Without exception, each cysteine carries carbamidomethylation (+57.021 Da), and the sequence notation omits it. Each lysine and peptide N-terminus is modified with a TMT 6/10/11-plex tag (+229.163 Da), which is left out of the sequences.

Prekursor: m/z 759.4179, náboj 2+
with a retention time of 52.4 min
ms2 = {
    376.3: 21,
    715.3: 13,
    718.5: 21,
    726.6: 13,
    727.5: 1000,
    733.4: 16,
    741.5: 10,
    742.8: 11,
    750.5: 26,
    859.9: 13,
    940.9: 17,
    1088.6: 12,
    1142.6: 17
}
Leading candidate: SLSSEM(+15.99)YVK (confidence 0.90)
Modifications: oxidation on M6; Intensity explained: 7%; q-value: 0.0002; Source protein: Coagulation factor V (F5, P12259); Position in protein: 2143-2151
Annotation: 376.3 [y1] | 733.4 [b5] | 1142.6 [b8] | 750.5 [precursor-H2O 2+]

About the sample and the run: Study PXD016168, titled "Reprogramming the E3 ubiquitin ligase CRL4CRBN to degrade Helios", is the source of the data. The material is from Homo sapiens. Sample conditions: run type: fraction series; strain: Jurkat; material: cells; health: T-cell acute lymphoblastic leukemia cell line; time: 4 hours; tmt channels: vehicle (DMSO) x3, ALV1 1 µM, ALV2 1 µM; fraction: 15. Protease used: trypsin. These are CID spectra acquired on Orbitrap Fusion Lumos. MS2 resolution: low (0.5 m/z tolerance).